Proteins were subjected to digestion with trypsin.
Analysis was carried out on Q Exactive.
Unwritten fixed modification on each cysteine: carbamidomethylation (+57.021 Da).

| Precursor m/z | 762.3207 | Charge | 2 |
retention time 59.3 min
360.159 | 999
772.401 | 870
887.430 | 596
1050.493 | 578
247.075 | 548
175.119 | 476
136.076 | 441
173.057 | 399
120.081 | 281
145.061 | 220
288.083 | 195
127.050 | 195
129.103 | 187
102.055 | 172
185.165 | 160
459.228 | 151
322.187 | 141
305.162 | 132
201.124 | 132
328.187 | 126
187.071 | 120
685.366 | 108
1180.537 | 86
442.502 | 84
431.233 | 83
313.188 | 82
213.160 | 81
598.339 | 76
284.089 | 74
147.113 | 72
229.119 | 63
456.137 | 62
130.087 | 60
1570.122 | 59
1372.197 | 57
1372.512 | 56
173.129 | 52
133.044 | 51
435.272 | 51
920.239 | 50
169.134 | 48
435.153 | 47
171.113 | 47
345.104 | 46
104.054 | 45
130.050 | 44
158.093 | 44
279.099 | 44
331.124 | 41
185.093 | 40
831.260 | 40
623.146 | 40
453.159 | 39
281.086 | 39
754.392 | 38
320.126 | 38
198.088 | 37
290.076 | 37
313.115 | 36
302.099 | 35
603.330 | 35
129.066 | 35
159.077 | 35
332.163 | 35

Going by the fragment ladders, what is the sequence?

Precursor: m/z 762.3207; charge: 2+; neutral mass: 1522.627 Da.

With water plus a proton (19.018) as the starting point, the y ladder from the C-terminus reads:
y1 175.119: +156.101 = R
y2 322.187: +147.068 = F
y3 435.272: +113.085 = L/I
y4 598.339: +163.067 = Y
y5 685.366: +87.027 = S
y6 772.401: +87.035 = S
y7 887.430: +115.029 = D
y8 1050.493: +163.063 = Y
Spacing between the final y ion and MH+: 473.14 = a gap of unknown composition

b series, reading in from the N-terminus, initial value a proton (1.007):
b2 173.057: +172.050 = maybe D + G; order not shown
b3 288.083: +115.026 = D
b4 345.104: +57.021 = G

Given the precursor mass, the b ion at 345.104 and the y ion at 1050.493 break bonds that are 129.04 apart: E

These singly charged ions give only part of the sequence: [172.050 Da]DGEYDSSYLFR. Any L could be I.

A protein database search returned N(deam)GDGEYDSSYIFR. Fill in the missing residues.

172.050 = N(deam)G (calculated 172.048)
Its calculated mass is 1522.621 Da, and the precursor gives 1522.627.

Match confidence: 99%
Peak assignments: y(1) (175.119), y(2) (322.187), y(3) (435.272), y(4) (598.339), y(5) (685.366), y(6) (772.401), y(7) (887.430), y(8) (1050.493), b(2) (173.057), b(3) (288.083), b(4) (345.104), y(1)-17 (158.093), y(2)-17 (305.162), y(6)-18 (754.392), b(5)-18 (456.137), a(2) (145.061), internal GE-28 (159.077), internal GE (187.071), internal YD (279.099), internal DGE-18 (284.089), internal DGE (302.099), immonium E (102.055), immonium F (120.081), immonium Y (136.076)